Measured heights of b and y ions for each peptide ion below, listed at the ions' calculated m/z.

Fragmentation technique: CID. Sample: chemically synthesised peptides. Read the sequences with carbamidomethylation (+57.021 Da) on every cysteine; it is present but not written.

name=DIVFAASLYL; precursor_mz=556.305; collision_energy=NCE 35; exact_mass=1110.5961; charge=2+
peak,ProductMz,norm. int.,Annotation
1,229.118,53,b2
2,295.165,45,y2
3,328.187,46,b3
4,475.255,50,b4
5,566.318,3,y5
6,617.329,5,b6
7,637.356,43,y6
8,784.424,100,y7
9,817.445,34,b8
10,883.492,92,y8
11,980.509,63,b9
12,996.576,2,y9

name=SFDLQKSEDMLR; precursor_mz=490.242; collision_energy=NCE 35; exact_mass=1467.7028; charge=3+
peak,ProductMz,norm. int.,Annotation
1,175.119,1,y1
2,210.125,1,y3^2
3,235.108,12,b2
4,267.639,1,y4^2
5,288.203,1,y2
6,332.160,1,y5^2
7,350.135,5,b3
8,360.190,2,b6^2
9,375.676,1,y6^2
10,403.706,1,b7^2
11,419.243,4,y3
12,439.724,3,y7^2
13,463.219,4,b4
14,468.227,5,b8^2
15,503.753,4,y8^2
16,525.741,1,b9^2
17,534.270,7,y4
18,560.295,11,y9^2
19,591.261,1,b10^2
20,591.277,1,b5
21,617.808,100,y10^2
22,647.803,1,b11^2
23,663.313,2,y5
24,691.343,2,y11^2
25,719.372,2,b6
26,750.345,2,y6
27,806.404,1,b7
28,878.440,1,y7
29,935.447,1,b8
30,1050.474,1,b9

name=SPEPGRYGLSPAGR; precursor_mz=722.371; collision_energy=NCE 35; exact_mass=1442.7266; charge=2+
peak,ProductMz,norm. int.,Annotation
1,232.140,1,y2
2,303.178,1,y3
3,314.135,2,b3
4,329.188,1,y7^2
5,400.230,5,y4
6,468.209,1,b5
7,479.243,1,b9^2
8,487.262,5,y5
9,488.770,2,y9^2
10,517.281,1,y10^2
11,522.759,1,b10^2
12,565.807,100,y11^2
13,571.285,1,b11^2
14,600.346,3,y6
15,624.310,3,b6
16,630.328,15,y12^2
17,635.315,1,b13^2
18,657.368,8,y7
19,787.373,1,b7
20,820.431,9,y8
21,844.395,1,b8
22,957.479,3,b9
23,976.532,1,y9
24,1033.554,1,y10
25,1044.511,5,b10
26,1130.607,1,y11
27,1141.564,1,b11
28,1212.601,1,b12
29,1269.622,6,b13
30,1356.702,1,y13

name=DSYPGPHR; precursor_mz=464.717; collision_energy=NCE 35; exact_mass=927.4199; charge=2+
peak,ProductMz,norm. int.,Annotation
1,175.119,5,y1
2,203.066,2,b2
3,233.630,1,y4^2
4,282.156,37,y5^2
5,312.178,1,y2
6,363.688,29,y6^2
7,366.130,5,b3
8,407.204,11,y7^2
9,409.231,6,y3
10,520.204,1,b5
11,563.305,100,y5
12,617.257,1,b6
13,726.368,3,y6
14,754.315,4,b7

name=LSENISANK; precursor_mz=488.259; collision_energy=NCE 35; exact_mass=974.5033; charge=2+
peak,ProductMz,norm. int.,Annotation
1,147.113,3,y1
2,201.123,27,b2
3,210.116,1,y4^2
4,261.156,10,y2
5,266.658,1,y5^2
6,323.680,1,y6^2
7,330.166,3,b3
8,332.193,18,y3
9,388.201,11,y7^2
10,419.225,95,y4
11,431.717,8,y8^2
12,444.209,17,b4
13,532.309,22,y5
14,557.293,38,b5
15,644.325,5,b6
16,646.352,45,y6
17,715.362,5,b7
18,775.394,100,y7
19,829.405,6,b8
20,862.427,47,y8

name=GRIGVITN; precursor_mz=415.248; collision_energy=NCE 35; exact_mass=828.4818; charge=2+
peak,ProductMz,norm. int.,Annotation
1,133.061,26,y1
2,214.130,6,b2
3,234.108,68,y2
4,242.156,1,b5^2
5,298.698,2,b6^2
6,327.214,2,b3
7,347.193,36,y3
8,349.221,13,b7^2
9,384.235,3,b4
10,446.261,1,y4
11,483.304,58,b5
12,503.282,3,y5
13,596.388,100,b6
14,616.366,8,y6
15,697.436,83,b7

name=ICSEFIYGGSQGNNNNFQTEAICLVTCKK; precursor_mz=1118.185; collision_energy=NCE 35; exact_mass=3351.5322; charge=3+
peak,ProductMz,norm. int.,Annotation
1,318.181,1,y5^2
2,435.238,4,y3
3,454.738,1,y7^2
4,490.197,4,b4
5,511.280,2,y8^2
6,536.286,8,y4
7,546.799,7,y9^2
8,611.320,5,y10^2
9,635.354,7,y5
10,637.265,13,b5
11,661.844,7,y11^2
12,725.873,8,y12^2
13,748.439,7,y6
14,750.349,12,b6
15,799.407,10,y13^2
16,856.429,10,y14^2
17,908.469,22,y7
18,913.412,21,b7
19,913.450,21,y15^2
20,970.434,25,b8
21,970.472,25,y16^2
22,1021.553,12,y8
23,1027.455,35,b9
24,1027.493,35,y17^2
25,1056.004,55,y18^2
26,1092.590,11,y9
27,1120.033,1,y19^2
28,1192.060,21,y21^2
29,1220.571,100,y22^2
30,1221.633,11,y10
31,1242.546,13,b11
32,1302.103,84,y23^2
33,1322.681,7,y11
34,1432.179,36,y25^2
35,1450.739,5,y12
36,1527.653,2,b14
37,1597.808,2,y13
38,1620.231,6,y28^2
39,1641.696,2,b15
40,1711.851,3,y14
41,1825.894,1,y15
42,1902.807,2,b17

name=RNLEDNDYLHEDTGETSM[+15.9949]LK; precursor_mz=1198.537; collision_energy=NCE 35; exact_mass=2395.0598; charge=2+
peak,ProductMz,norm. int.,Annotation
1,384.235,1,b3
2,407.232,2,y3
3,494.264,3,y4
4,513.278,11,b4
5,595.312,8,y5
6,628.305,77,b5
7,700.315,1,b11^2
8,724.355,2,y6
9,742.348,4,b6
10,770.353,1,y13^2
11,781.376,5,y7
12,827.867,1,y14^2
13,836.864,1,b14^2
14,857.375,100,b7
15,882.424,49,y8
16,884.888,1,y15^2
17,901.385,5,b15^2
18,951.909,6,b16^2
19,995.425,7,b17^2
20,997.451,21,y9
21,1006.923,1,y17^2
22,1020.438,12,b8
23,1063.465,4,y18^2
24,1068.942,17,b18^2
25,1120.487,3,y19^2
26,1126.493,18,y10
27,1133.522,43,b9
28,1263.552,22,y11
29,1270.581,32,b10
30,1376.636,7,y12
31,1399.624,30,b11
32,1514.651,79,b12
33,1539.700,42,y13
34,1615.698,4,b13
35,1654.726,3,y14
36,1672.720,3,b14
37,1768.769,33,y15
38,1801.762,16,b15
39,1883.796,3,y16
40,1902.810,2,b16